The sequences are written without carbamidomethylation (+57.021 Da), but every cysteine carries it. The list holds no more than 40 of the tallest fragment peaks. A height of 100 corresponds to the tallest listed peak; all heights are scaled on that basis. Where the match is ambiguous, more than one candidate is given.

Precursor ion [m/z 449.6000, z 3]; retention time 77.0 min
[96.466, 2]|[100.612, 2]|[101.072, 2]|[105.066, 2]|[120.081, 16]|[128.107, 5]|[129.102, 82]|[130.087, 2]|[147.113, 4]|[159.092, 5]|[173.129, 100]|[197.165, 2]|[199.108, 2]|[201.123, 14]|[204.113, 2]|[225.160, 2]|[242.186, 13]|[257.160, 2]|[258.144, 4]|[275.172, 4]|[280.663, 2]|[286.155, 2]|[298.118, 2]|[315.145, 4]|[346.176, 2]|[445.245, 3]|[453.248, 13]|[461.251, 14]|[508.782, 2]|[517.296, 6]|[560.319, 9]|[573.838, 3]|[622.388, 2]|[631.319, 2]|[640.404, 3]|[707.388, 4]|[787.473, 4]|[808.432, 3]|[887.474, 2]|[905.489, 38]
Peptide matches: {"SILKPTFVWQK": "99%"}
Precursor error: +1.8 ppm; Matched intensity: 95%; From protein: Cysteine-rich protein 1 (WBGene00109159, A0A2A6BJR6); Residues: 570-580; Measured neutral mass: 1345.778 Da
Assigned peaks:
* 101.07 = Imm-Q
* 120.08 = Imm-F
* 129.10 = y1-H2O
* 130.09 = y1-NH3
* 147.11 = y1
* 159.09 = Imm-W
* 173.13 = a2
* 199.11 = internal PT
* 201.12 = b2
* 242.19 = internal LK
* 257.16 = y2-H2O
* 258.14 = y2-NH3
* 275.17 = y2
* 280.66 = y4^2
* 286.16 = internal VW
* 315.15 = internal WQ
* 346.18 = internal PTF
* 445.25 = internal PTFV
* 453.25 = y7^2
* 461.25 = y3
* 508.78 = y8-NH3^2
* 517.30 = y8^2
* 560.32 = y4
* 573.84 = y9^2
* 622.39 = b6-H2O
* 640.40 = b6
* 707.39 = y5
* 787.47 = b7
* 808.43 = y6
* 887.47 = y7-H2O
* 905.49 = y7

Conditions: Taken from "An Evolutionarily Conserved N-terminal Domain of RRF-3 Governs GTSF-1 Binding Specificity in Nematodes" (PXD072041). Organisms in this study: Caenorhabditis briggsae and Pristionchus pacificus. The sample: material: whole animals (gravid adults); genotype: wild type; treatment: IgG control (rabbit IgG); time: adult; extract: immunoprecipitation. Proteolytic enzyme: trypsin. Fragmentation by HCD; spectra measured on Q Exactive Plus.